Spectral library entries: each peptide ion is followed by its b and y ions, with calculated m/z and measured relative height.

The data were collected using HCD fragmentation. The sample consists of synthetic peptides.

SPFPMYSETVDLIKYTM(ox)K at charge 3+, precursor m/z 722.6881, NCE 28
[147.113,104] (y1);[185.092,271] (b2);[294.148,20] (y2);[332.160,307] (b3);[395.196,22] (y3);[456.765,20] (y7++);[558.259,78] (y4);[614.336,59] (y10++);[686.354,106] (y5);[799.438,68] (y6);
[803.905,174] (y13++);[804.903,55] (b14++);[869.426,118] (y14++);[886.434,255] (b15++);[912.522,23] (y7);[917.952,1000] (y15++);[991.486,235] (y16++);[1027.549,50] (y8)

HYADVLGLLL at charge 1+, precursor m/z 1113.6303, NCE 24
[301.130,22] (b2);[372.167,17] (b3);[487.194,57] (b4);[586.262,175] (b5);[627.444,17] (y6);[699.346,315] (b6);[742.471,12] (y7);[756.367,135] (b7);[813.508,24] (y8);[869.452,727] (b8);
[976.571,10] (y9);[982.536,1000] (b9)

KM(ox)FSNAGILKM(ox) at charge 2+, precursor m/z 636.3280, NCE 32
[166.053,1000] (y1);[276.138,54] (b2);[294.148,276] (y2);[348.163,10] (b6++);[376.673,16] (b7++);[407.232,114] (y3);[423.206,18] (b3);[433.215,6] (b8++);[510.238,12] (b4);[520.316,15] (y4);
[577.338,44] (y5);[624.281,18] (b5);[648.375,30] (y6);[695.318,27] (b6);[752.340,86] (b7);[762.418,22] (y7);[849.450,52] (y8);[865.424,204] (b8);[978.508,185] (b9);[996.518,94] (y9);
[1143.554,37] (y10)

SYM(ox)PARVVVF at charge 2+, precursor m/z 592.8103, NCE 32
[166.086,221] (y1);[251.103,163] (b2);[265.155,143] (y2);[361.668,62] (b6++);[364.223,3] (y3);[394.245,8] (y7++);[398.138,97] (b3);[411.202,102] (b7++);[460.737,34] (b8++);[467.763,24] (y8++);
[510.271,4] (b9++);[549.294,2] (y9++);[566.228,2] (b5);[619.393,27] (y5);[690.430,25] (y6);[722.329,41] (b6);[787.482,1000] (y7);[821.397,95] (b7);[920.466,171] (b8);[934.518,132] (y8);
[1019.534,54] (b9)

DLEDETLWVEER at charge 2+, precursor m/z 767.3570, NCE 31
[175.119,365] (y1);[229.118,564] (b2);[304.162,363] (y2);[358.161,156] (b3);[433.204,382] (y3);[473.188,99] (b4);[532.273,435] (y4);[602.230,36] (b5);[703.278,57] (b6);[718.352,1000] (y5);
[816.362,27] (b7);[831.436,511] (y6);[932.484,595] (y7);[1061.526,352] (y8);[1176.553,613] (y9);[1305.596,314] (y10)

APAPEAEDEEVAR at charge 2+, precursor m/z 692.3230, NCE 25
[169.097,199] (b2);[175.119,16] (y1);[240.134,179] (b3);[246.156,13] (y2);[337.187,12] (b4);[345.224,16] (y3);[466.230,32] (b5);[474.267,14] (y4);[537.267,17] (b6);[572.759,1000] (y10++);
[603.310,44] (y5);[608.278,247] (y11++);[656.804,209] (y12++);[666.309,9] (b7);[718.337,44] (y6);[781.336,12] (b8);[847.379,64] (y7);[910.379,4] (b9);[918.416,116] (y8);[1039.422,5] (b10);
[1047.459,69] (y9);[1138.490,9] (b11);[1144.512,455] (y10);[1215.549,178] (y11);[1312.602,4] (y12)

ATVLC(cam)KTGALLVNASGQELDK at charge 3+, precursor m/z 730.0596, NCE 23
[147.113,50] (y1);[173.092,58] (b2);[262.140,94] (y2);[272.160,58] (b3);[375.224,55] (y3);[385.245,95] (b4);[424.211,13] (y8++);[451.742,44] (b9++);[481.233,75] (y9++);[504.266,53] (y4);
[508.284,333] (b10++);[530.767,120] (y10++);[545.275,77] (b5);[564.826,490] (b11++);[587.309,40] (y11++);[614.360,193] (b12++);[632.325,58] (y5);[643.851,19] (y12++);[671.382,122] (b13++);[673.370,41] (b6);
[689.346,339] (y6);[706.900,344] (b14++);[750.416,36] (b15++);[774.418,22] (b7);[776.378,721] (y7);[822.452,31] (y16++);[831.439,20] (b8);[847.416,384] (y8);[902.467,256] (y17++);[902.476,256] (b9);
[907.477,19] (b18++);[959.009,115] (y18++);[961.458,1000] (y9);[964.019,18] (b19++);[1008.543,55] (y19++);[1015.560,461] (b10);[1060.527,365] (y10);[1128.645,320] (b11);[1173.611,58] (y11);[1227.713,86] (b12);
[1286.695,14] (y12);[1515.801,10] (y15)

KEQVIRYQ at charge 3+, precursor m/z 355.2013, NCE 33
[147.076,211] (y1);[193.605,25] (b3++);[258.145,192] (b2);[310.140,180] (y2);[377.732,142] (b6++);[386.203,428] (b3);[466.241,1000] (y3);[468.251,130] (y7++);[485.272,207] (b4);[579.325,812] (y4);
[598.356,47] (b5);[678.393,67] (y5);[806.452,35] (y6)